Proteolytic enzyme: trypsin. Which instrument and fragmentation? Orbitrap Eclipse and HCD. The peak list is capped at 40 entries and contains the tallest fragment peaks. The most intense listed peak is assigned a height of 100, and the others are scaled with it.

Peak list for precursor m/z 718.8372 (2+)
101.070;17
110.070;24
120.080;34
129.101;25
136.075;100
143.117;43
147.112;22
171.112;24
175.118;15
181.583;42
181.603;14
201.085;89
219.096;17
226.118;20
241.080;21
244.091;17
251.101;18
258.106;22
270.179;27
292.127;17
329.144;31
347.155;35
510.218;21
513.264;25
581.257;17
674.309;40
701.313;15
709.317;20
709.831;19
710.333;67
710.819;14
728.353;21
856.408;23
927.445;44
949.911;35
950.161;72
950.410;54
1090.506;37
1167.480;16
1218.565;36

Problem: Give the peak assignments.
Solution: 101.07 immonium Q | 136.08 immonium Y | 143.12 a2+ | 171.11 b2+ | 201.09 y2-H2O+ | 219.10 y2+ | 244.09 internal-DQ | 258.11 internal-QE | 270.18 b3+ | 292.13 internal-YQ | 329.14 y3-H2O+ | 347.16 y3+ | 510.22 y4+ | 513.26 b5+ | 581.26 y5+ | 709.32 y6+ | 709.83 parent-H2O++ | 710.33 b7-H2O+ | 728.35 b7+ | 856.41 b8+ | 927.45 b9+ | 1090.51 b10+ | 1167.48 y10+ | 1218.57 b11+

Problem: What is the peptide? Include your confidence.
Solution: GIVDQSQQAYQEA
Confidence: very high
Other contenders: none in contention

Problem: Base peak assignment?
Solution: m/z 136.075 represents immonium Y, namely the immonium ion of tyrosine.

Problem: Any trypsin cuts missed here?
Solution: The peptide contains none.

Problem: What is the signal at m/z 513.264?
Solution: m/z 513.264 is b5+: the first 5 residues (GIVDQ), charge 1+.